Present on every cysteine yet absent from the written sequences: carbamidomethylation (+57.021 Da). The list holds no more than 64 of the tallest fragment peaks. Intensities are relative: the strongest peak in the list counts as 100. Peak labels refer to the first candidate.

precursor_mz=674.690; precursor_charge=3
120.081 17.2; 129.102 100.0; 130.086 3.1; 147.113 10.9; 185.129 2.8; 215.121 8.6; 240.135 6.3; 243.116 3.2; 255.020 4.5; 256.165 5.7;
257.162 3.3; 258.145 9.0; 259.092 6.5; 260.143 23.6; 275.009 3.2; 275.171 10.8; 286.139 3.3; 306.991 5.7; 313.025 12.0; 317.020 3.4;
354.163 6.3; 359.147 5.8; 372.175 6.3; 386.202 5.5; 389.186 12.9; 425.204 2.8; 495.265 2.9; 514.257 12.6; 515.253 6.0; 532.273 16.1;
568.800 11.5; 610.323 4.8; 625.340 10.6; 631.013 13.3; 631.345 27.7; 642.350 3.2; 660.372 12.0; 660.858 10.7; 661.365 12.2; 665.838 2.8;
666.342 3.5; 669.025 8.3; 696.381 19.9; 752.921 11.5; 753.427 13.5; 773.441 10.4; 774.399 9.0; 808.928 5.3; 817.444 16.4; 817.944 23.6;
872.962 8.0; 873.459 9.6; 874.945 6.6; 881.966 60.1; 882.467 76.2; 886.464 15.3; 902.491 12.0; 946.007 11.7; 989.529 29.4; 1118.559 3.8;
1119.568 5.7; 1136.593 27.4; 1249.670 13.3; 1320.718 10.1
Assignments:
- 147.113: y1
- 275.171: y2
- 532.273: y4
- 660.372: y5
- 773.441: y6
- 902.491: y7
- 989.529: y8
- 495.265: y8^2
- 1136.593: y9
- 568.800: y9^2
- 1249.670: y10
- 625.340: y10^2
- 1320.718: y11
- 660.858: y11^2
- 696.381: y12^2
- 752.921: y13^2
- 817.444: y14^2
- 881.966: y15^2
- 946.007: y16^2
- 631.013: y16^3
- 260.143: b2
- 389.186: b3
- 886.464: b8
- 129.102: y1-H2O
- 130.086: y1-NH3
- 257.162: y2-H2O
- 258.145: y2-NH3
- 386.202: y3-H2O
- 514.257: y4-H2O
- 515.253: y4-NH3
- 642.350: y5-H2O
- 1119.568: y9-NH3
- 808.928: y14-NH3^2
- 872.962: y15-H2O^2
- 873.459: y15-NH3^2
- 243.116: b2-NH3
- 669.025: precursor-NH3^3
- 185.129: int LA
- 256.165: int LAA
- 259.092: int EE
- 354.163: int EEL-H2O
- 372.175: int EEL
- 120.081: imm. F
- 631.345: y16^3 isotope
- 661.365: y11^2 isotope
- 753.427: y13^2 isotope
- 817.944: y14^2 isotope
- 882.467: y15^2 isotope
Top candidate: MKEELAALFSELKQEQK 0.99
Modified residues: none
Molecular formula: C89H148N22O29S
Calculated monoisotopic mass: 2021.0503 Da
Matched intensity: 90%
Backbone bonds with an ion: 15 of 16
Precursor neutral mass: 2021.048 Da
Residues the ladder does not order: Q14-E15

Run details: The sample was prepared from Homo sapiens. Digestion of the proteins employed trypsin. Precursor fragmentation: HCD.